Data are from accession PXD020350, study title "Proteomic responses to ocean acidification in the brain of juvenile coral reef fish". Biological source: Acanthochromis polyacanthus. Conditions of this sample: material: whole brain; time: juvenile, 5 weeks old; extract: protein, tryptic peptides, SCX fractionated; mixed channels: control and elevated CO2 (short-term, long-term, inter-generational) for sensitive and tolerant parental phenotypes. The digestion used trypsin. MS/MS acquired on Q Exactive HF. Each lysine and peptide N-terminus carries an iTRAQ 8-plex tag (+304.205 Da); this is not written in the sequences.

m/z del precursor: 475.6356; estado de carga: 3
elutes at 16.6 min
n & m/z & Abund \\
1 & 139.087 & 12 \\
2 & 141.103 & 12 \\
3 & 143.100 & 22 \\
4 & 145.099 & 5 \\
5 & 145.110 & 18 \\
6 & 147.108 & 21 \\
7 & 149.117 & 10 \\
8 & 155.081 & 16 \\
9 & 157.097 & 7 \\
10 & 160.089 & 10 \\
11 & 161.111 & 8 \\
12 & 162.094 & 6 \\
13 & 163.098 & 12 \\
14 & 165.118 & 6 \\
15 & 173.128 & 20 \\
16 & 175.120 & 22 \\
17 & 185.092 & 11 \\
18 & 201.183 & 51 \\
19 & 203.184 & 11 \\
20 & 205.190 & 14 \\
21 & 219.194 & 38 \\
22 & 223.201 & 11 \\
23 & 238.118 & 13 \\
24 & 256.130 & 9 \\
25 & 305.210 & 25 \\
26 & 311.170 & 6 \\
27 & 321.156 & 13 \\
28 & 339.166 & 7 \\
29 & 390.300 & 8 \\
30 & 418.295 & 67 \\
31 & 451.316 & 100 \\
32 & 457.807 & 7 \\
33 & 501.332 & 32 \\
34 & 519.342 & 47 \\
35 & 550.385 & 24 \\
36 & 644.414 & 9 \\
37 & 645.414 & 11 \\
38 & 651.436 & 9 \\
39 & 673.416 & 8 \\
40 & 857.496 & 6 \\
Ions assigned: y1 (451.32), b1 (418.30), b2 (519.34), b2-H2O (501.33), intact tag (305.21), y2 (550.39), int. PG (155.08), int. TPG-H2O (238.12), y3 (651.44), int. TPG (256.13), a1 (390.30), b4 (673.42), b6-H2O (857.50)
Possible sequences:
- LTPGTTVK, 99%
Modified residues: only the fixed ones; Chemical formula: C50[13C]14H113N15[15N]2O18; Calculated mass: 1423.8860 Da; Explained intensity: 49%; Protein: RAB1A, member RAS oncogene family b (A0A3Q1G4W5); Residues: 189-196; Order not shown by the fragments: P3-G4